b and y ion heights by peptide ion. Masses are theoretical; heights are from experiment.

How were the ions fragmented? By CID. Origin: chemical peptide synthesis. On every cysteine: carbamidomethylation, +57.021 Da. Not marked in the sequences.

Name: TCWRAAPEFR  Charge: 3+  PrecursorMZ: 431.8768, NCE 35
```
{161.60, 1} <y2++>
{175.12, 1} <y1>
{226.12, 1} <y3++>
{262.09, 20} <b2>
{274.64, 38} <y4++>
{302.64, 3} <b4++>
{310.16, 2} <y5++>
{322.19, 18} <y2>
{338.16, 7} <b5++>
{373.67, 59} <b6++>
{423.73, 32} <y7++>
{448.16, 1} <b3>
{451.23, 5} <y3>
{486.72, 6} <b8++>
{516.77, 100} <y8++>
{548.28, 71} <y4>
{560.26, 2} <b9++>
{596.79, 24} <y9++>
{604.27, 2} <b4>
{619.32, 2} <y5>
{675.30, 2} <b5>
{690.36, 2} <y6>
{746.34, 13} <b6>
{843.39, 1} <b7>
{972.44, 1} <b8>
```

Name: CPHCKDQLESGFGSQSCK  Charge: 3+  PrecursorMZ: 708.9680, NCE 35
```
{258.09, 15} <b2>
{278.09, 1} <b4++>
{305.14, 1} <y5++>
{307.14, 3} <y2>
{333.65, 3} <y6++>
{342.14, 2} <b5++>
{394.18, 18} <y3>
{395.15, 13} <b3>
{399.65, 4} <b6++>
{407.18, 7} <y7++>
{435.69, 3} <y8++>
{463.68, 4} <b7++>
{479.21, 9} <y9++>
{520.23, 20} <b8++>
{522.23, 13} <y4>
{555.18, 8} <b4>
{584.75, 23} <b9++>
{600.27, 13} <y11++>
{609.27, 24} <y5>
{628.26, 18} <b10++>
{656.77, 32} <b11++>
{664.30, 23} <y12++>
{666.29, 60} <y6>
{683.28, 13} <b5>
{721.81, 11} <y13++>
{730.31, 15} <b12++>
{758.82, 10} <b13++>
{798.30, 4} <b6>
{802.34, 11} <b14++>
{813.36, 26} <y7>
{865.88, 35} <y15++>
{866.36, 35} <b15++>
{870.38, 37} <y8>
{909.88, 7} <b16++>
{926.36, 8} <b7>
{934.41, 100} <y16++>
{957.41, 74} <y9>
{982.93, 1} <y17++>
{989.90, 8} <b17++>
{1039.44, 4} <b8>
{1086.45, 26} <y10>
{1168.49, 2} <b9>
{1199.54, 5} <y11>
{1255.52, 1} <b10>
{1312.54, 1} <b11>
{1327.59, 2} <y12>
{1442.62, 1} <y13>
```

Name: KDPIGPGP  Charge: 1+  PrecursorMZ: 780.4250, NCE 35
```
{244.13, 6} <b2>
{270.14, 9} <y3>
{327.17, 14} <y4>
{341.18, 2} <b3>
{440.25, 4} <y5>
{454.27, 20} <b4>
{511.29, 26} <b5>
{537.30, 100} <y6>
{608.34, 2} <b6>
{652.33, 18} <y7>
{665.36, 28} <b7>
```

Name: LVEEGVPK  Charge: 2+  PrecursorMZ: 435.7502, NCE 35
```
{147.11, 1} <y1>
{213.16, 28} <b2>
{244.17, 13} <y2>
{329.67, 1} <y6++>
{342.20, 3} <b3>
{343.23, 2} <y3>
{379.21, 1} <y7++>
{400.26, 3} <y4>
{471.24, 2} <b4>
{528.27, 1} <b5>
{529.30, 7} <y5>
{627.33, 10} <b6>
{658.34, 100} <y6>
{724.39, 1} <b7>
{757.41, 5} <y7>
```

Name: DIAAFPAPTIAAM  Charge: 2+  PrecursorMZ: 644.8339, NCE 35
```
{221.10, 5} <y2>
{229.12, 5} <b2>
{292.13, 3} <y3>
{300.16, 11} <b3>
{371.19, 23} <b4>
{405.22, 5} <y4>
{506.26, 1} <y5>
{518.26, 62} <b5>
{603.32, 24} <y6>
{615.31, 4} <b6>
{674.35, 4} <y7>
{686.35, 19} <b7>
{771.41, 100} <y8>
{783.40, 1} <b8>
{884.45, 6} <b9>
{918.48, 31} <y9>
{989.51, 3} <y10>
{997.54, 11} <b10>
{1060.55, 2} <y11>
{1068.57, 18} <b11>
{1139.61, 24} <b12>
{1173.63, 1} <y12>
```

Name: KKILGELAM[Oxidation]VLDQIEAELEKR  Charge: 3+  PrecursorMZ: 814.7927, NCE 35
```
{242.19, 1} <b4++>
{257.20, 2} <b2>
{273.17, 1} <y4++>
{303.21, 16} <y2>
{335.22, 1} <b6++>
{370.28, 9} <b3>
{373.21, 3} <y6++>
{427.28, 4} <b8++>
{432.26, 6} <y3>
{437.74, 4} <y7++>
{483.37, 11} <b4>
{494.28, 13} <y8++>
{540.39, 5} <b5>
{545.34, 19} <y4>
{550.33, 11} <b10++>
{558.31, 11} <y9++>
{606.87, 9} <b11++>
{615.82, 13} <y10++>
{664.39, 13} <b12++>
{669.43, 16} <b6>
{672.36, 15} <y11++>
{674.38, 18} <y5>
{721.90, 11} <y12++>
{728.42, 18} <b13++>
{745.42, 41} <y6>
{782.51, 33} <b7>
{784.96, 29} <b14++>
{795.41, 41} <y13++>
{830.93, 10} <y14++>
{849.48, 14} <b15++>
{853.55, 14} <b8>
{874.46, 69} <y7>
{885.00, 11} <b16++>
{887.47, 16} <y15++>
{949.52, 19} <b17++>
{952.00, 11} <y16++>
{980.51, 70} <y17++>
{987.55, 28} <y8>
{1000.59, 10} <b9>
{1006.06, 12} <b18++>
{1037.05, 71} <y18++>
{1070.58, 35} <b19++>
{1093.59, 100} <y19++>
{1099.65, 15} <b10>
{1115.61, 20} <y9>
{1134.63, 8} <b20++>
{1157.64, 27} <y20++>
{1212.74, 8} <b11>
{1230.63, 24} <y10>
{1327.77, 9} <b12>
{1343.72, 10} <y11>
{1442.78, 3} <y12>
{1455.82, 3} <b13>
{1568.91, 1} <b14>
{1589.82, 1} <y13>
{1660.86, 1} <y14>
{1697.95, 1} <b15>
{1768.99, 1} <b16>
{1773.94, 1} <y15>
```

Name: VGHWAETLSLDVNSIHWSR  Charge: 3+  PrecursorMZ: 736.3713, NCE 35
```
{262.15, 5} <y2>
{276.14, 8} <b5++>
{293.15, 4} <y4++>
{294.16, 15} <b3>
{391.19, 1} <b7++>
{393.21, 4} <y6++>
{448.23, 21} <y3>
{450.23, 4} <y7++>
{480.24, 14} <b4>
{491.24, 6} <b9++>
{499.76, 11} <y8++>
{547.79, 1} <b10++>
{551.27, 11} <b5>
{557.28, 7} <y9++>
{585.29, 32} <y4>
{605.30, 17} <b11++>
{613.82, 6} <y10++>
{654.83, 2} <b12++>
{657.33, 13} <y11++>
{680.32, 15} <b6>
{698.37, 15} <y5>
{713.88, 8} <y12++>
{755.37, 5} <b14++>
{764.40, 13} <y13++>
{781.36, 5} <b7>
{785.41, 15} <y6>
{828.92, 25} <y14++>
{864.44, 80} <y15++>
{880.44, 17} <b16++>
{894.45, 10} <b8>
{899.45, 25} <y7>
{957.48, 100} <y16++>
{973.48, 11} <b17++>
{998.52, 9} <y8>
{1017.00, 3} <b18++>
{1026.01, 4} <y17++>
{1054.52, 4} <y18++>
{1094.56, 3} <b10>
{1113.54, 12} <y9>
{1209.59, 10} <b11>
{1226.63, 2} <y10>
{1308.66, 2} <b12>
{1313.66, 6} <y11>
{1422.70, 2} <b13>
{1426.74, 1} <y12>
{1509.73, 1} <b14>
{1527.79, 1} <y13>
{1622.82, 1} <b15>
```

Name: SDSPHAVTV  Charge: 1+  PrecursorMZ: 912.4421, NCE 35
```
{290.10, 2} <b3>
{318.20, 1} <y3>
{387.15, 1} <b4>
{524.21, 7} <b5>
{526.30, 12} <y5>
{595.25, 35} <b6>
{623.35, 16} <y6>
{694.32, 100} <b7>
{710.38, 13} <y7>
{795.36, 32} <b8>
```